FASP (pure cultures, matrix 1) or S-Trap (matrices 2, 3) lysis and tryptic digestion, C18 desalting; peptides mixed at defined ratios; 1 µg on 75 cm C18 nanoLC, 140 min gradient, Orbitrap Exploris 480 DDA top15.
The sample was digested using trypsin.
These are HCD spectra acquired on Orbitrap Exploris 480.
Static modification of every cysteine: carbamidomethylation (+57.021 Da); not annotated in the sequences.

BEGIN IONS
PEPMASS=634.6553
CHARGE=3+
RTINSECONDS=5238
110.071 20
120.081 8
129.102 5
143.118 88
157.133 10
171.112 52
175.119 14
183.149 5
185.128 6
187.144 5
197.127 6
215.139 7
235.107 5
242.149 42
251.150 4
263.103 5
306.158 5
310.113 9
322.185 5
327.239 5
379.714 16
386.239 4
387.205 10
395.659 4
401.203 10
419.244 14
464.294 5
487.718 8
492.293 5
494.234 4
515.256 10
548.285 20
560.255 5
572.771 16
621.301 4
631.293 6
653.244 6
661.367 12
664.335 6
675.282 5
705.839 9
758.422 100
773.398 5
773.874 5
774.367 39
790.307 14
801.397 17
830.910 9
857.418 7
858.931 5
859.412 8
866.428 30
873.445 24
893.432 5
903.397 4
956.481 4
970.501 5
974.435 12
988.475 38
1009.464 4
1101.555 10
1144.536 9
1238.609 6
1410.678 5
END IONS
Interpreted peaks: 110.071 -> imm. H, 143.118 -> a2, 157.133 -> int AL-CO, 171.112 -> b2, 175.119 -> y1, 185.128 -> int AL, 242.149 -> b3, 251.150 -> int LH, 306.158 -> y2, 310.113 -> int HGD, 322.185 -> y5-H2O^2, 379.714 -> y6^2, 401.203 -> b8^2, 419.244 -> y3, 464.294 -> a5, 492.293 -> b5, 515.256 -> b10^2, 548.285 -> y4, 572.771 -> b11^2, 621.301 -> b12^2, 661.367 -> y5, 664.335 -> b7, 705.839 -> y12^2, 758.422 -> y6, 774.367 -> y13^2, 801.397 -> b8, 830.910 -> y14^2, 857.418 -> y15-H2O^2, 866.428 -> y15^2, 873.445 -> y7, 988.475 -> y8, 1101.555 -> y9, 1144.536 -> b11, 1238.609 -> y10, 1410.678 -> y12
Assignment: AVALHGDHLDDPLEIMR, 99%
PTMs: none; Calculated monoisotopic mass: 1900.9465 Da; Precursor mass error: -1.3 ppm; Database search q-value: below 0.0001; Precursor neutral mass: 1900.944 Da